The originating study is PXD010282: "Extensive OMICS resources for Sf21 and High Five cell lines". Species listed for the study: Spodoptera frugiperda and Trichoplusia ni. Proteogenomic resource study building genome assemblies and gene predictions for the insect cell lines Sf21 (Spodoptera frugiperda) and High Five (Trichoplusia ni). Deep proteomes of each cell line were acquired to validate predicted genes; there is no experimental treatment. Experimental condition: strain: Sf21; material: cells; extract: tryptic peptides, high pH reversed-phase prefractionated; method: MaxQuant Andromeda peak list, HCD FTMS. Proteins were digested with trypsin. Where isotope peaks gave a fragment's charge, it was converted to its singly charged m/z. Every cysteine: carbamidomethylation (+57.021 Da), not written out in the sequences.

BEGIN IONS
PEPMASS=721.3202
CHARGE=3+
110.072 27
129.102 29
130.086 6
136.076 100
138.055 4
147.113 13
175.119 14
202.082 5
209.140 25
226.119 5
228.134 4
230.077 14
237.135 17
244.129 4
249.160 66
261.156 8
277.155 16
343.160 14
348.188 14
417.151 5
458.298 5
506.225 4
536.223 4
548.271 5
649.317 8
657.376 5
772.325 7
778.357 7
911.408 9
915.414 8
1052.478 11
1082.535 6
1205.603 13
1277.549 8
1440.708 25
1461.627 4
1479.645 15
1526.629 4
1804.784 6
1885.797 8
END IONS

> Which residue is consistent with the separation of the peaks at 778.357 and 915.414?
gap=137.057; residue=histidine (H); residue mass=137.059

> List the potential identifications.
YLNDITM(+15.99)QDHHETAESNK
Confidence: near certain, 99%

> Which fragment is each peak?
110.07 immonium H, 129.10 y1-H2O, 130.09 y1-NH3, 136.08 immonium Y, 147.11 y1, 202.08 internal-SN, 228.13 internal-LN, 230.08 internal-ND, 244.13 y2-NH3, 249.16 a2, 261.16 y2, 277.16 b2, 343.16 internal-LND, 348.19 y3, 506.23 b4, 548.27 y5, 649.32 y6, 772.33 y13^2+, 778.36 y7, 915.41 y8, 1052.48 y9, 1277.55 y11-H2O, 1479.65 y13-CH4SO, 1526.63 y13-NH3, 1885.80 y16